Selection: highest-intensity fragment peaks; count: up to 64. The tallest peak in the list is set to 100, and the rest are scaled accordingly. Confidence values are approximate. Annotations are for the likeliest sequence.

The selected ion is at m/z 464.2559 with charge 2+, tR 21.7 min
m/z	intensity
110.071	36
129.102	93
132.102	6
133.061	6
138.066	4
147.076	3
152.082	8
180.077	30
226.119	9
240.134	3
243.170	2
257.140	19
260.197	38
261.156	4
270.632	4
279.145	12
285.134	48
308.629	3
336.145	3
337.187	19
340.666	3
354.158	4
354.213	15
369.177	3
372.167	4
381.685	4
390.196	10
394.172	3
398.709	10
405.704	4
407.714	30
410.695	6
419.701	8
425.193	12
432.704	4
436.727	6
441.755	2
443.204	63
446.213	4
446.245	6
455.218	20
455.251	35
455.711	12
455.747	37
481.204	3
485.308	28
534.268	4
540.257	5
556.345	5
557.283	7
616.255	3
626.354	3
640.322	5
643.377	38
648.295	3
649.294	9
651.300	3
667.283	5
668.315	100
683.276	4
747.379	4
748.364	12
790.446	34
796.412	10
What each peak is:
132.10	y1 +L
260.20	y2 +K
485.31	y4 +PQ
556.35	y5 +A
643.38	y6 +S
790.45	y7 +F
285.13	b2 +HF
372.17	b3 +S
443.20	b4 +A
540.26	b5 +P
270.63	b5++
668.32	b6 +Q
796.41	b7 +K
398.71	b7++
243.17	y2-NH3
626.35	y6-NH3
354.16	b3-H2O
425.19	b4-H2O
390.20	b7-NH3++
257.14	a2
640.32	a6
455.25	precursor-H2O++
455.75	precursor-NH3++
226.12	internal PQ
354.21	internal PQK
110.07	imm(H)
Best match: HFSAPQKL
Confidence: 99%
Chemical formula: C43H66N12O11 | Precursor mass error: -0.2 ppm | Matched intensity: 62% | Measured neutral mass: 926.497 Da | Residues the ladder does not order: none

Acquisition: Recorded for this sample: run type: standard. Tandem mass spectra were obtained by HCD. Origin: chemical peptide synthesis.